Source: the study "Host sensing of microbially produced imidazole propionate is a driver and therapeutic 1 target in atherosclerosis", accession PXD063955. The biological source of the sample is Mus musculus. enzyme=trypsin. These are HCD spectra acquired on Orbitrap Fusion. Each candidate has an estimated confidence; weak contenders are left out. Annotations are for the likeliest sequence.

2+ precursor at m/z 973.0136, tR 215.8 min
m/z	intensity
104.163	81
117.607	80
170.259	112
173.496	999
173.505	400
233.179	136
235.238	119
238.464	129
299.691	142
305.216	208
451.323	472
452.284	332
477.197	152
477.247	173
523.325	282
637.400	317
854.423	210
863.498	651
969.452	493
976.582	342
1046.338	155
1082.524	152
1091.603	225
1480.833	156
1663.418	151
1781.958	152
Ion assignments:
863.498: y4
969.452: b6
451.323: y1
976.582: y5
452.284: b1
637.400: y2
523.325: b2
1091.603: y6
854.423: b5
305.216: tag ion
1082.524: b7
ID: [TMTpro]-FASEN[Deamidated]DLPEWK[TMTpro] (prob. 98%)
Mods: a TMTpro tag on the N-terminus, deamidation on N5 and a TMTpro tag on K11; Formula: C77[13C]14H135N15[15N]4O27; Monoisotopic mass: 1944.0126 Da; Error: +0.0 ppm; Intensity explained: 54%; Bond coverage: 7 of 10; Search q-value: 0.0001; Observed mass: 1944.013 Da